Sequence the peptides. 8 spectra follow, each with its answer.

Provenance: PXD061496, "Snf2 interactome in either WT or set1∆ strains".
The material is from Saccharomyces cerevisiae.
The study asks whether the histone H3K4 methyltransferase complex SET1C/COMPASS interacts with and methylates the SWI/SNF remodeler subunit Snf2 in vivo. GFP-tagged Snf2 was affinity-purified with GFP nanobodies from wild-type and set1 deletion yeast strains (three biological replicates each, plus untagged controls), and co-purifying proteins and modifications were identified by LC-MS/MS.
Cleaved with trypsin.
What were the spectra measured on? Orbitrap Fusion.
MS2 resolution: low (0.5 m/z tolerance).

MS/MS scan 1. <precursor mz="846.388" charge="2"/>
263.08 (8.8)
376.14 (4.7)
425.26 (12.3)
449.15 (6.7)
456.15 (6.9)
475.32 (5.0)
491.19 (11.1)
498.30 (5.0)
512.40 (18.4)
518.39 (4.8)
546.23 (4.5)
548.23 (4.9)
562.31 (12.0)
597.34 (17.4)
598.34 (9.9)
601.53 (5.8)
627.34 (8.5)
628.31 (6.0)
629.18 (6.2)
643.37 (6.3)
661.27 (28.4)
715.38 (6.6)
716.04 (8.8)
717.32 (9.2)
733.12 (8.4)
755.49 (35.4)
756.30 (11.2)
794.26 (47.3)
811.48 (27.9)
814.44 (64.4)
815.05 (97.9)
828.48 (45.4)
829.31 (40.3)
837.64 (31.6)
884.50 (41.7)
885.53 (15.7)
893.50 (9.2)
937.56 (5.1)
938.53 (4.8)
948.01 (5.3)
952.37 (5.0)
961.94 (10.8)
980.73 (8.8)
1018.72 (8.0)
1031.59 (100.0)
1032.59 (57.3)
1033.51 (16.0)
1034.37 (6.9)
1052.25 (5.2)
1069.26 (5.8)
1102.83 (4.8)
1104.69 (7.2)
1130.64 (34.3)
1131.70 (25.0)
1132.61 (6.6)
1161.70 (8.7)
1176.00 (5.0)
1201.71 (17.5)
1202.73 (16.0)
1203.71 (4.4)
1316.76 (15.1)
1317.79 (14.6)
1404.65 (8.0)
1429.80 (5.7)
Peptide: DM(+15.99)IDAVFEQDSHLR 99%
Molecular formula: C71H110N20O26S | Intensity explained: 50% | Taxon: Saccharomyces cerevisiae | Neutral mass: 1690.761 Da | Order not shown by the fragments: D1-M2, L13-R14
What each peak is:
y8: 1031.59
y8 isotope: 1032.59
y7: 884.50
y6: 755.49
y9: 1130.64
p-H2O^2+: 837.64
b6: 661.27
y9 isotope: 1131.70
y4: 512.40
y10: 1201.71
y10 isotope: 1202.73
y7 isotope: 885.53
y11: 1316.76
y11 isotope: 1317.79
y3: 425.26
b5: 562.31
y6 isotope: 756.30
b4: 491.19
b2: 263.08
y5: 627.34
b12: 1404.65
y12^2+: 715.38
b6-H2O: 643.37
y10^2+: 601.53
y12: 1429.80
b8: 937.56
b3: 376.14

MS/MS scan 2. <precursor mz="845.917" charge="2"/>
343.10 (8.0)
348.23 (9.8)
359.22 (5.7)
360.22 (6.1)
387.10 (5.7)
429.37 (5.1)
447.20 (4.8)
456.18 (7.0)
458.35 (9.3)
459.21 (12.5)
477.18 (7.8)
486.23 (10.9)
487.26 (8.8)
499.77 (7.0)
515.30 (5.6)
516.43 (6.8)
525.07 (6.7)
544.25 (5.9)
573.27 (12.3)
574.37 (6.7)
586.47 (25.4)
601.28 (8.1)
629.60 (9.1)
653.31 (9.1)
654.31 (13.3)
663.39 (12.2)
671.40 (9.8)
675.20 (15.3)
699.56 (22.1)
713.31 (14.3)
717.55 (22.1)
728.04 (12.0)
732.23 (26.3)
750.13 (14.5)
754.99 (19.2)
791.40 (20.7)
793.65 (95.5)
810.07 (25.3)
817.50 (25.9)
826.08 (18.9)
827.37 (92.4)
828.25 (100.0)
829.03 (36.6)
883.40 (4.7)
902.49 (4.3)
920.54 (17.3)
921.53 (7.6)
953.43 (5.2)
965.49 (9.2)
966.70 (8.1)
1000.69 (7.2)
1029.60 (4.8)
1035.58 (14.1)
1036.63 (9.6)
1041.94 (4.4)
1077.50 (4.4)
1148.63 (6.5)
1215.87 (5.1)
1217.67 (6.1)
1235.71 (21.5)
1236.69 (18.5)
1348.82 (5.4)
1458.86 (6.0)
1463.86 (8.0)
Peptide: NIDLSLDEKWENSK 99%
Molecular formula: C73H115N19O27 | Intensity explained: 23% | Taxon: Saccharomyces cerevisiae | Neutral mass: 1689.819 Da | Order not shown by the fragments: N1-I2, N12-K14
What each peak is:
y10: 1235.71
y6: 791.40
y10 isotope: 1236.69
y7: 920.54
y11^2+: 675.20
y8: 1035.58
y4-H2O: 459.21
y5: 663.39
y3: 348.23
y8 isotope: 1036.63
b3: 343.10
y12: 1463.86
y4: 477.18
y7 isotope: 921.53
a9: 1000.69
b4: 456.18
y9: 1148.63
y10-H2O: 1217.67
a5: 515.30
y11: 1348.82
b8-NH3: 883.40
y7-H2O: 902.49

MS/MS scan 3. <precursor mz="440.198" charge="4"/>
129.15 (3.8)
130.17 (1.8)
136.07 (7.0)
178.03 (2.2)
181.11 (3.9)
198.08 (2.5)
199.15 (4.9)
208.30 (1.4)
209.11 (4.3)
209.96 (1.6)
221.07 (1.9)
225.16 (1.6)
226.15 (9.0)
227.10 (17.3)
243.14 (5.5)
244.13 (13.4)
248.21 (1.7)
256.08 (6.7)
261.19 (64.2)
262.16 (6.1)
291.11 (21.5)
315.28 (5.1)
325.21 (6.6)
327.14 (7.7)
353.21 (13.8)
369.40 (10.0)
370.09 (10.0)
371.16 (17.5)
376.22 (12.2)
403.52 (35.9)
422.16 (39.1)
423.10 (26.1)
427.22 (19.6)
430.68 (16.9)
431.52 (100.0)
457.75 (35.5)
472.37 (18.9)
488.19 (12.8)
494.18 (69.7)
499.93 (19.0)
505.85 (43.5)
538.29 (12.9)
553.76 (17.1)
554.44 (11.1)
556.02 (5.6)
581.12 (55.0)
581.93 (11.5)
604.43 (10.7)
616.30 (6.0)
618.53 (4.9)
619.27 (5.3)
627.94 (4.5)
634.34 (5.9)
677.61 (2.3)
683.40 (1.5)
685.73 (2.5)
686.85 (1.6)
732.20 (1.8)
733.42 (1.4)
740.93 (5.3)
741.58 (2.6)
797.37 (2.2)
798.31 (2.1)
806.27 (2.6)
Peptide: QDGSYTYHSTNKDNK 99%
Molecular formula: C73H108N22O29 | Intensity explained: 38% | Taxon: Saccharomyces cerevisiae | Neutral mass: 1756.763 Da | Order not shown by the fragments: Q1-D2, G3-S4, H8-N11, N14-K15
What each peak is:
y2: 261.19
y13^3+: 505.85
y10^3+ or y7^2+: 403.52
y11^3+: 457.75
y8^2+: 472.37
b4-NH3: 371.16
b2-NH3: 227.10
y9^2+: 553.76
b2: 244.13
y3: 376.22
y10^2+: 604.43
b4-H2O: 370.09
b2-H2O: 226.15
imm. Y: 136.07
b6-H2O: 634.34
y2-H2O: 243.14
b11^2+: 627.94
y1-H2O: 129.15

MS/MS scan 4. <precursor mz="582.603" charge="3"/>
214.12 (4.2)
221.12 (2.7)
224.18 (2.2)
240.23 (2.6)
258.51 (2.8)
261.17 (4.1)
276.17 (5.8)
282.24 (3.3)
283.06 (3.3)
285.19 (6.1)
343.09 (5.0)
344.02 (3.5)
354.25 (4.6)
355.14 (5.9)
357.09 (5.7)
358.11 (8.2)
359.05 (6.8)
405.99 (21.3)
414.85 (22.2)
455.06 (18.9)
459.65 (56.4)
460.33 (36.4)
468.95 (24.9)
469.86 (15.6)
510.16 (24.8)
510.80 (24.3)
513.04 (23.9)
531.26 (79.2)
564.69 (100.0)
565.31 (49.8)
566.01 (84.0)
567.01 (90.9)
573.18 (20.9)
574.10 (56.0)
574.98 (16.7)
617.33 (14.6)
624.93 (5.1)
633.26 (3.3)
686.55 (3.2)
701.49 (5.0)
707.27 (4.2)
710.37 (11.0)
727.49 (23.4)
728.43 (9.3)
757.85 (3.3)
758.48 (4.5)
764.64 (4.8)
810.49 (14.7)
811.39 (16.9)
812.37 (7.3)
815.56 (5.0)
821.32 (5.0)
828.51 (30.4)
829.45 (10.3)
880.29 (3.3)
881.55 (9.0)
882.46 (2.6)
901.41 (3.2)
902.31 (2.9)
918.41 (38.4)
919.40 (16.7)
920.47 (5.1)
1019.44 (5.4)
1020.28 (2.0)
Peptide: VNNNATLTPNDSNDEK 99%
Molecular formula: C69H112N22O31 | Intensity explained: 39% | Taxon: Saccharomyces cerevisiae | Neutral mass: 1744.787 Da | Order not shown by the fragments: V1-N2, N3-A5, D11-D14, E15-K16
What each peak is:
y10^2+: 567.01
y8^2+: 459.65
y8: 918.41
b8: 828.51
y9^2+: 510.16
b5: 513.04
b7: 727.49
b8^2+: 414.85
b8-H2O^2+: 405.99
y8 isotope: 919.40
b8-H2O: 810.49
y11^2+: 617.33
b8 isotope: 829.45
b7 isotope: 728.43
y2: 276.17
y9: 1019.44
y7: 821.32
y6^2+: 354.25
y6: 707.27
b2: 214.12
y9 isotope: 1020.28

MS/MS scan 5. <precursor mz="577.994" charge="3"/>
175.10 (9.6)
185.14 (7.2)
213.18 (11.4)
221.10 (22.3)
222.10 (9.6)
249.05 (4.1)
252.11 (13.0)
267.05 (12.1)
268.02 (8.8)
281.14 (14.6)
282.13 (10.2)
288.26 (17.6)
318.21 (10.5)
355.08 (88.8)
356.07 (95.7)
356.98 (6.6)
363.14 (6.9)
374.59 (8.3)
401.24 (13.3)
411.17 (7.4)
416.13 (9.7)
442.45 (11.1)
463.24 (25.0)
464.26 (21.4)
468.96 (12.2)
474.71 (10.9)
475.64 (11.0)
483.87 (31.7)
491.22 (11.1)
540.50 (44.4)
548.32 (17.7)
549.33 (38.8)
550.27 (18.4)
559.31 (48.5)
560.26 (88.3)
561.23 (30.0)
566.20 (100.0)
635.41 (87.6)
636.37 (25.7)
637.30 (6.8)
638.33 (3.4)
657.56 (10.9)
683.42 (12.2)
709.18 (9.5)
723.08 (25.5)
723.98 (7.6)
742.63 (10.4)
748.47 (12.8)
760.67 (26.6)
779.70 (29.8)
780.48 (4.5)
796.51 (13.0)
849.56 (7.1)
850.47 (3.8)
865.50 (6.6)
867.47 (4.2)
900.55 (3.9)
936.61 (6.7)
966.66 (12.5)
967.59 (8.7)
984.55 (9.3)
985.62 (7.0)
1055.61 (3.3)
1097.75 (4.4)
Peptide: VLINDQLSTISM(+15.99)ILR 99%
Molecular formula: C75H134N20O24S | Intensity explained: 40% | Taxon: Saccharomyces cerevisiae | Neutral mass: 1730.960 Da | Order not shown by the fragments: V1-L2, I3-Q6
What each peak is:
y5: 635.41
b10-H2O^2+: 540.50
b10^2+: 549.33
b9-H2O^2+: 483.87
b14^2+: 779.70
y13^2+: 760.67
y5 isotope: 636.37
b13^2+: 723.08
y4: 548.32
y2: 288.26
y3: 401.24
b7: 796.51
y6: 748.47
y8^2+: 468.96
b6: 683.42
b2: 213.18
b8^2+: 442.45
b12-H2O^2+: 657.56
y5^2+: 318.21
y1: 175.10
b9: 984.55
a2: 185.14
y7: 849.56
b9 isotope: 985.62
y8: 936.61
b8-H2O: 865.50
b10: 1097.75
y7 isotope: 850.47

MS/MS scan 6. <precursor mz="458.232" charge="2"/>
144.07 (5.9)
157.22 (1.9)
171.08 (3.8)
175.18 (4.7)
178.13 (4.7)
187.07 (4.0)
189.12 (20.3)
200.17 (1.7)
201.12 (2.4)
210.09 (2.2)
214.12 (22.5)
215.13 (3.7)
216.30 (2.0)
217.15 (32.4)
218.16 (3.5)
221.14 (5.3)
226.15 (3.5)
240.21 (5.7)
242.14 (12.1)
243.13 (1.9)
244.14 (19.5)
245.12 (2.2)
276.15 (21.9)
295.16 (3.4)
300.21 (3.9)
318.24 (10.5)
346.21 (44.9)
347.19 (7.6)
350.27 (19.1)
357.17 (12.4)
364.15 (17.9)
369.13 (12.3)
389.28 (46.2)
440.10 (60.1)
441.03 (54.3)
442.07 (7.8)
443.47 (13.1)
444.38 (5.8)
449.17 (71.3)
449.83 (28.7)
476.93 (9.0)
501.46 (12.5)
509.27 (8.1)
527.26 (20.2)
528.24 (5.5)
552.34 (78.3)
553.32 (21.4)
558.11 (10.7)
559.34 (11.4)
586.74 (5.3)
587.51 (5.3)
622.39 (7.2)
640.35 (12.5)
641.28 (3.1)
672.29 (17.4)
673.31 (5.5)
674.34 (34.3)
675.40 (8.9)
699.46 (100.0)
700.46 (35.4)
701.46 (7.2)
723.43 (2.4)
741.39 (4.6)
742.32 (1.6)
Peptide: DTFYITR 98%
Molecular formula: C42H62N10O13 | Intensity explained: 56% | Taxon: Saccharomyces cerevisiae | Neutral mass: 914.449 Da | Order not shown by the fragments: D1-T2
What each peak is:
y5: 699.46
y4: 552.34
p-H2O^2+: 449.17
y3: 389.28
b3-H2O: 346.21
y5 isotope: 700.46
b2: 217.15
y2: 276.15
y4 isotope: 553.32
a2: 189.12
b4: 527.26
y5^2+: 350.27
b3: 364.15
b5: 640.35
b4-H2O: 509.27
b5-H2O: 622.39
b4 isotope: 528.24
y1: 175.18
b6: 741.39
b5 isotope: 641.28
b6-H2O: 723.43
y1-H2O: 157.22
b6 isotope: 742.32

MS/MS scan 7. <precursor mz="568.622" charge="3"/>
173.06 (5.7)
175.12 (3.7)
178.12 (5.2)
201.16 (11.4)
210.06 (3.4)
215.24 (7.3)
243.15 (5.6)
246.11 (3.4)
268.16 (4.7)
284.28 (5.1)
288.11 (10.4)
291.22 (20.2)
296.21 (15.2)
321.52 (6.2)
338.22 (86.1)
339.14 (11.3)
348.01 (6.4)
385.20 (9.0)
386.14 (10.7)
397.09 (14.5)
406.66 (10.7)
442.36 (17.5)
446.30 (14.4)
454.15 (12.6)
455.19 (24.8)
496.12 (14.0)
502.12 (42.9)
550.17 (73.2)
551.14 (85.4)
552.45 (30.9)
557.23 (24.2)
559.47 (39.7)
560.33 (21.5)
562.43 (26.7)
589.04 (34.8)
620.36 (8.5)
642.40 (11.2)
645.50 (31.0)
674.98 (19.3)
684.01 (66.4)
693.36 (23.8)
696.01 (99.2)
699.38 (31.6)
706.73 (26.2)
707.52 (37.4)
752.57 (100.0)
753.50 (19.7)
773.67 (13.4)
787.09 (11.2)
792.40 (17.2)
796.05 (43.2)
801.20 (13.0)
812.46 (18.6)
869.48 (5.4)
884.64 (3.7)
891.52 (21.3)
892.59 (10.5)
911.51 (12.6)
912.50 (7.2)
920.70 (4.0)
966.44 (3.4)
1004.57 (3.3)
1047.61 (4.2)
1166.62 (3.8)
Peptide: LSLTLNTHYHADYR 99%
Molecular formula: C76H114N22O23 | Intensity explained: 42% | Taxon: Saccharomyces cerevisiae | Neutral mass: 1702.844 Da | Order not shown by the fragments: T7-D12
What each peak is:
y12^2+: 752.57
y11^2+: 696.01
y2: 338.22
b12^2+: 684.01
y13^2+: 796.05
y12^3+: 502.12
y9^2+: 589.04
y10^2+: 645.50
b12-H2O^2+: 674.98
b3-H2O: 296.21
b2: 201.16
b6: 642.40
y13-H2O^2+: 787.09
a2: 173.06
y1: 175.12

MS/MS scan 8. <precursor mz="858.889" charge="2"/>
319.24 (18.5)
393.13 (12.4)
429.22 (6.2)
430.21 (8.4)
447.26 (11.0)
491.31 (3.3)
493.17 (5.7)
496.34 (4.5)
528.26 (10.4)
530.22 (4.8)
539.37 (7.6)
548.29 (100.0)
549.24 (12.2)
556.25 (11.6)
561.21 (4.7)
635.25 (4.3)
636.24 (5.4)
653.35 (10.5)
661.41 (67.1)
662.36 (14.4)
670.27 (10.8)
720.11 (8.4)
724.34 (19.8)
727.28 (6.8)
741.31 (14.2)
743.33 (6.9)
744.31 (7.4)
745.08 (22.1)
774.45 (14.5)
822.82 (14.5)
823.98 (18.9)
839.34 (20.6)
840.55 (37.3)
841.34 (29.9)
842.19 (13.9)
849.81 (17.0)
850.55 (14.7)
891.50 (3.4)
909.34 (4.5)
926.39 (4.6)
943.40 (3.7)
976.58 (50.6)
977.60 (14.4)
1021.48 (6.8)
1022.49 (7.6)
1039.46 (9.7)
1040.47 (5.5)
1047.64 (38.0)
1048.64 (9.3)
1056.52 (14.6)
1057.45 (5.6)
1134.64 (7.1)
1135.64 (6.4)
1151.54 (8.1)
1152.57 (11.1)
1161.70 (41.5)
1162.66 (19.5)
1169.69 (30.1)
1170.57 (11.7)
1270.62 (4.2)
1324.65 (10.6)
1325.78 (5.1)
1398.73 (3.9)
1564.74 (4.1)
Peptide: DYIRDDFDTEKGDK 90%
Molecular formula: C73H109N19O29 | Intensity explained: 30% | Taxon: Saccharomyces cerevisiae | Neutral mass: 1715.763 Da | Order not shown by the fragments: D1-Y2, I3-R4, D5-E10, G12-K14
What each peak is:
b4: 548.29
y10: 1169.69
y3: 319.24
p-H2O^2+: 849.81
y7-H2O: 774.45
b4 isotope: 549.24
y10 isotope: 1170.57
y10-NH3: 1152.57
y4: 447.26
y12^2+: 720.11
y4-NH3: 430.21
y10-H2O: 1151.54
b8-H2O: 1022.49
y4-H2O: 429.22
b4-H2O: 530.22
a5: 635.25
b10: 1270.62
b11: 1398.73